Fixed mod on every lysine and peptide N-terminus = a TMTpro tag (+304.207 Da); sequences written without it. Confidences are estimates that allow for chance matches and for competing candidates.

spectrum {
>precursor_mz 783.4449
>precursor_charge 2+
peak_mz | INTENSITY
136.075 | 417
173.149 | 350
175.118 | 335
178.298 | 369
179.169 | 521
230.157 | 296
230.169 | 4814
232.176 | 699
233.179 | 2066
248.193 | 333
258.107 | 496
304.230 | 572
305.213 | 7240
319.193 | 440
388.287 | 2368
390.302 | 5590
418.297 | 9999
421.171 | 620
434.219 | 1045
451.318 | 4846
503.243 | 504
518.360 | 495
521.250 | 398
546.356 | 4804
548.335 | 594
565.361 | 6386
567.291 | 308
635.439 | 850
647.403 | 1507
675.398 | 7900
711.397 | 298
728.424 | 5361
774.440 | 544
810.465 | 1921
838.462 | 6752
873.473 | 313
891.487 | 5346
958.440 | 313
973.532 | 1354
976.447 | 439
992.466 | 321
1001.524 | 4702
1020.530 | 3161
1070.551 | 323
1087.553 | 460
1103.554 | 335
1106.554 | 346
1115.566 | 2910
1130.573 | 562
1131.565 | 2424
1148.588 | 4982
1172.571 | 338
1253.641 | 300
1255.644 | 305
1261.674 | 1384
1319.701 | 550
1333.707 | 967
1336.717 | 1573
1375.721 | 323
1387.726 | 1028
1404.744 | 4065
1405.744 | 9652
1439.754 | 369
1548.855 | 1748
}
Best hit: IQEYYNK
Estimated probability: 99%
Modifications: only the fixed ones
Elemental formula: C60[13C]14H114N12[15N]4O20
Cleavages seen: 6 of 6
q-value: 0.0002
Measured neutral mass: 1564.875 Da
Ions assigned: b1 (418.297), b3 (675.398), cleaved tag (305.213), b4 (838.462), y2 (565.361), a1 (390.302), y3 (728.424), y4 (891.487), y6 (1148.588), y1 (451.318), b2 (546.356), b5 (1001.524), y5 (1020.530), b6 (1115.566), y6-NH3 (1131.565), a4 (810.465), a3 (647.403), a5 (973.532), internal QEY (421.171), y2-NH3 (548.335), y6-H2O (1130.573), precursor-H2O 2+ (774.440), internal QE (258.107), a2 (518.360), Imm-Y (136.075), y4-H2O (873.473), y3-NH3 (711.397)

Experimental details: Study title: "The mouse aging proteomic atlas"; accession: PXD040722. Origin (species): Mus musculus. Conditions of this sample: strain: C57BL/6J; genotype: wild type; mixed in run: ages 6, 15, 24 and 30 months. Protein digestion was performed with trypsin. Source instrument: Orbitrap Fusion Lumos.